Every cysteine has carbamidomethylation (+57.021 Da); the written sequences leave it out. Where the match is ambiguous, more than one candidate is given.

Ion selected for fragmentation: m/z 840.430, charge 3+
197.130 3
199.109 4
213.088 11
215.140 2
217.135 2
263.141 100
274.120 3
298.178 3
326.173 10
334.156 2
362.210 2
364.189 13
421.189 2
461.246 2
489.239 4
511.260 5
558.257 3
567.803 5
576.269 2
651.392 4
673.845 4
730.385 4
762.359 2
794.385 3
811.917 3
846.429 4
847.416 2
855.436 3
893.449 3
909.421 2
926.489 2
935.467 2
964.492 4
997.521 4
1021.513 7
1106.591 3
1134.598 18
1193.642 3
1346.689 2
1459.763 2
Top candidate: KAVGHDGEVAGLPDIYSWFITPF
Assignment confidence: secure
Modifications: none
Formula: C120H171N27O33
Calculated monoisotopic mass: 2518.2533 Da
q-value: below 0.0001
Observed mass: 2518.268 Da
Peaks accounted for: int(IT-H2O) (197.130); int(TP) (199.109); int(PD) (213.088); int(IT) (215.140); y2 (263.141); int(SW) (274.120); int(LPD) (326.173); int(WF) (334.156); int(FIT) (362.210); y3 (364.189); int(SWF) (421.189); int(PDIY) (489.239); b11²⁺ (511.260); b12²⁺ (567.803); int(PDIYS) (576.269); b14²⁺ (673.845); b15²⁺ (730.385); b8 (794.385); b16²⁺ (811.917); b17-H2O²⁺ (846.429); b17²⁺ (855.436); b9 (893.449); b10 (964.492); b11 (1021.513); b12 (1134.598); b14 (1346.689); b15 (1459.763)

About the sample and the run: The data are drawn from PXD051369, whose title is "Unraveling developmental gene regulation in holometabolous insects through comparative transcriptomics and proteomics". The sample was taken from Bombyx mori. Sample details: material: whole animal; time: egg, freshly laid (white); stage: egg. The proteins underwent trypsin digestion. Tandem mass spectra were obtained on Orbitrap Exploris 480 by means of HCD fragmentation.